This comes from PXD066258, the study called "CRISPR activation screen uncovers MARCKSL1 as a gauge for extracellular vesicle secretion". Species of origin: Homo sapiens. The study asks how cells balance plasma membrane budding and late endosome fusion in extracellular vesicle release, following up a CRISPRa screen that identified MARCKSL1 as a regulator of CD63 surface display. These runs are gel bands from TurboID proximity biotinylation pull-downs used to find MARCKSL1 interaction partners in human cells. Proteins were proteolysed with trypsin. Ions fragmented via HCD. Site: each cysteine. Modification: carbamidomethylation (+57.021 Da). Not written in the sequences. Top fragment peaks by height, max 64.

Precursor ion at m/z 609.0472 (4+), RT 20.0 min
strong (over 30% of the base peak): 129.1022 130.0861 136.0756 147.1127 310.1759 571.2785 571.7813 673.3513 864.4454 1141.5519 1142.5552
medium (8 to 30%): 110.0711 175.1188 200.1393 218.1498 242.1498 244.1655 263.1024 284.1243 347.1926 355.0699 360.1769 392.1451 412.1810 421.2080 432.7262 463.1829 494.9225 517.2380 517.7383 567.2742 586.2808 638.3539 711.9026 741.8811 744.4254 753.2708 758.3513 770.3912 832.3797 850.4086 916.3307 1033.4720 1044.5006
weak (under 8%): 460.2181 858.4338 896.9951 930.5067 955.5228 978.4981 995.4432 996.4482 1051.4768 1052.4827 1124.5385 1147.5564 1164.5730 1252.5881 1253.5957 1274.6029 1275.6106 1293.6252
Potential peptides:
1. EDKIHNAENIQPGEQKYEYK - 0.90
Mods: none
Formula: C106H161N29O37
Calculated monoisotopic mass: 2432.1608 Da
Error: -0.5 ppm
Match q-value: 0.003
Protein: Eukaryotic translation initiation factor 4 gamma 1 (EIF4G1, Q04637)
Location: 578-597
Precursor neutral mass: 2432.160 Da
Residues the ladder does not order: E1-N9, G13-E14, Q15-E18
Labelled peaks: 129.10 y1-H2O | 147.11 y1 | 1142.56 y9+i | 571.78 y9²⁺+i | 1141.55 y9 | 136.08 Imm-Y | 571.28 y9²⁺ | 310.18 y2 | 130.09 y1-NH3 | 517.74 b9-H2O²⁺+i | 110.07 Imm-H | 360.18 b6-H2O²⁺ | 517.24 b9-H2O²⁺ | 1044.50 y8 | 284.12 internal-PGE | 1033.47 b9-H2O | 421.21 y3-H2O | 412.18 internal-QPGE | 1052.48 b9+i | 1051.48 b9 | 460.22 b8-H2O²⁺ | 858.43 y6 | 1253.60 y10-NH3+i | 1252.59 y10-NH3 | 1164.57 b10 | 1275.61 b11-H2O+i | 1274.60 b11-H2O